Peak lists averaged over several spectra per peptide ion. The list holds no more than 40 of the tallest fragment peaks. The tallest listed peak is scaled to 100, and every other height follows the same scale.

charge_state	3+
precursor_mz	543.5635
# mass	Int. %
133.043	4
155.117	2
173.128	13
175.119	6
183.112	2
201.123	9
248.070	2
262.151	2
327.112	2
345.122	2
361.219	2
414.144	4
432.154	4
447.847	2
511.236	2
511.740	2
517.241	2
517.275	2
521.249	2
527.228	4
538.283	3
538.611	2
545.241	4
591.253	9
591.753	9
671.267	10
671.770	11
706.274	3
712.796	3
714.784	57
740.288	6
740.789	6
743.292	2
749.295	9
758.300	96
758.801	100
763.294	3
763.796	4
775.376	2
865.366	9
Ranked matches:
- ISSC[Carbamidomethyl]C[Carbamidomethyl]RPSC[Carbamidomethyl]C[Carbamidomethyl]VSR: 0.99
Molecular formula: C60H105N23O22S4; Calculated mass: 1627.6687 Da; Taxon: Homo sapiens
Interpreted peaks: {"y12++ 13C": 758.801, "y12++": 758.300, "y11++": 714.784, "a2": 173.128, "y10++ 13C": 671.770, "y10++": 671.267, "y9++ 13C": 591.753, "b2": 201.123, "y9++": 591.253, "y7": 865.366, "y12-H2O++": 749.295, "y1": 175.119, "immonium C(cam)": 133.043, "y11-NH3++": 706.274, "y2": 262.151, "internal PSC[Carbamidomethyl]-H2O": 327.112, "y8++ 13C": 511.740, "y8++": 511.236, "internal SC[Carbamidomethyl]": 248.070, "y4": 521.249, "y10+++": 447.847, "internal PSC[Carbamidomethyl]": 345.122, "y3": 361.219, "b2-H2O": 183.112}

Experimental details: The sample analysed here came from Homo sapiens. Dissociation method: HCD.